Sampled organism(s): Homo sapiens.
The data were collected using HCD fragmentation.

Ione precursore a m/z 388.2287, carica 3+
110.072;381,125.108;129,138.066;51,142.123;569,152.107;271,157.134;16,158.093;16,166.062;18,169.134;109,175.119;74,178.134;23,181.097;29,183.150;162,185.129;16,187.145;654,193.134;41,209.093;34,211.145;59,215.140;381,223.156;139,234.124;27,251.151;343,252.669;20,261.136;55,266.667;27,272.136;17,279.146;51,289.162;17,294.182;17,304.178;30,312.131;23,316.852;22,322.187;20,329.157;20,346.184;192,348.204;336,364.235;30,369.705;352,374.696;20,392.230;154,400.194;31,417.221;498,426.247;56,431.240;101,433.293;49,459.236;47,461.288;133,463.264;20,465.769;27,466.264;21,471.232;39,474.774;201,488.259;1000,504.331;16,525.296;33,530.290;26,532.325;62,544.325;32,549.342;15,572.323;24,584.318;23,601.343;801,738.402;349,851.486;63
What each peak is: 488.259 -> y5; 601.343 -> y6; 187.145 -> a2; 417.221 -> y4; 110.072 -> H immonium; 215.140 -> b2; 369.705 -> y7(2+); 738.402 -> y7; 251.151 -> internal LH; 348.204 -> internal PLH; 474.774 -> y9(2+); 346.184 -> y3; 183.150 -> internal PL-CO; 223.156 -> internal LH-CO; 461.288 -> internal PLHL; 175.119 -> y1; 851.486 -> y8; 532.325 -> internal PLHLA; 211.145 -> internal PL; 426.247 -> y8(2+); 471.232 -> y5-NH3; 525.296 -> y10(2+); 544.325 -> b5-H2O; 400.194 -> y4-NH3; 364.235 -> internal LHL; 584.318 -> y6-NH3; 316.852 -> y9(3+); 466.264 -> y9-NH3(2+); 322.187 -> internal HLA; 329.157 -> y3-NH3; 294.182 -> b3-H2O; 272.136 -> y2-NH3; 289.162 -> y2; 157.134 -> internal LA-CO; 185.129 -> internal LA; 158.093 -> y1-NH3
First choice: LTPLHLAAGNR, very strong, 99%
Chemical formula: C51H87N17O14 | Calculated monoisotopic mass: 1161.6618 Da | Precursor mass error: +2.1 ppm | Explained intensity: 77% | Bond coverage: 10 of 10 | Taxon: Homo sapiens | Precursor neutral mass: 1161.664 Da